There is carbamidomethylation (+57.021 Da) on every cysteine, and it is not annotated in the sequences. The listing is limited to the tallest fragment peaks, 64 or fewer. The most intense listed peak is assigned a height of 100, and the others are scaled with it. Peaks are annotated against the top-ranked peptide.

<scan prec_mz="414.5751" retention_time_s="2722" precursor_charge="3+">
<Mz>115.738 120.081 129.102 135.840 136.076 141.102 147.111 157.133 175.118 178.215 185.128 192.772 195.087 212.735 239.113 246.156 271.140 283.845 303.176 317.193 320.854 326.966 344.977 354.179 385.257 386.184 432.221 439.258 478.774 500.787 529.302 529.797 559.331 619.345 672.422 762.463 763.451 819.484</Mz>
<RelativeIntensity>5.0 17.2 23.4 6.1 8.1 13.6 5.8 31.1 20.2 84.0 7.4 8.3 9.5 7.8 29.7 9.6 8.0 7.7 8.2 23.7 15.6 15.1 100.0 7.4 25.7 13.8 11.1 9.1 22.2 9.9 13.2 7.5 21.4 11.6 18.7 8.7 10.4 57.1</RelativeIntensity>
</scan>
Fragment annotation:
imm. F 120.081
a2 157.133
y1 175.118
b2 185.128
y2 246.156
y3 317.193
internal THF 386.184
y7++ 478.774
y8++ 529.302
y4 559.331
y5 672.422
y6 819.484
Leading candidate: ALTHFLK[GG]AAR, probability 0.99
Modifications: a diglycine remnant of ubiquitin on K7 | Formula: C56H92N18O14 | Theoretical neutral mass: 1240.7040 Da | Mass error: -0.5 ppm | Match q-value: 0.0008 | Source protein: Superkiller complex protein 3 (SKIC3, Q6PGP7) | Residues the ladder does not order: A1-L2

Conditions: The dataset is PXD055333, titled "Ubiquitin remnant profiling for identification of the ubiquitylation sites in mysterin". Biological source: Homo sapiens. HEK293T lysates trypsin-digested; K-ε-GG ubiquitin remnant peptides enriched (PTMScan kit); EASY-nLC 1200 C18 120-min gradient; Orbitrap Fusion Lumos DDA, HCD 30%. Experimental condition: strain: HEK293T; material: cells; extract: K-ε-GG ubiquitin remnant peptide enrichment. Proteins were digested with trypsin. Instrument = Orbitrap Fusion Lumos; fragmentation = HCD.